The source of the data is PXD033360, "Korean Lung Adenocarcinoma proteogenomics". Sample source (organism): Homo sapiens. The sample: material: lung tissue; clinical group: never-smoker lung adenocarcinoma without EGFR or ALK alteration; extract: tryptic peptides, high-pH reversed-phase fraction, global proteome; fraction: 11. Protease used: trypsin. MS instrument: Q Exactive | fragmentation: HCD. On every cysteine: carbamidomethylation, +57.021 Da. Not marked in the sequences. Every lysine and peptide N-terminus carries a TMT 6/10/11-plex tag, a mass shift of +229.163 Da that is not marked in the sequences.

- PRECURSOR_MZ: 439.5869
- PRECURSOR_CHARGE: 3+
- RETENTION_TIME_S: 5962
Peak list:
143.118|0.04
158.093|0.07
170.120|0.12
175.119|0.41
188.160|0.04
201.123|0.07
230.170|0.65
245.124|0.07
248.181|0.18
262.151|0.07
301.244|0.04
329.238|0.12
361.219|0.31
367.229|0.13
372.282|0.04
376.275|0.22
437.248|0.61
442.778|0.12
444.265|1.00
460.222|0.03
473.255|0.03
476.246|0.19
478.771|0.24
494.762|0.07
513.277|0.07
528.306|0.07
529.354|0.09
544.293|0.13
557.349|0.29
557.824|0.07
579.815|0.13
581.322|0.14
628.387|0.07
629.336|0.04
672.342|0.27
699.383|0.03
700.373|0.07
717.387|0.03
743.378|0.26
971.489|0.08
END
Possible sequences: {"VDIAGRDVSR": "high, 99%"}
Modified residues: only the fixed ones
Mass error: -1.7 ppm
Matched intensity: 74%
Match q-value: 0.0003
From protein: Beta-centractin (ACTR1B, P42025)
Taxon: Homo sapiens
Stretches of unproven order: G5-R6
Peak assignments:
mz,ion
444.27,b2
230.17,tag ion
437.25,y8^2
175.12,y1
361.22,y3
557.35,b3
672.34,y6-NH3
743.38,y7-NH3
478.77,b7^2
476.25,y4
329.24,b1
529.35,a3
971.49,y9-NH3
494.76,y9^2
628.39,b4
245.12,y2-NH3
158.09,y1-NH3
262.15,y2
528.31,b8^2
301.24,a1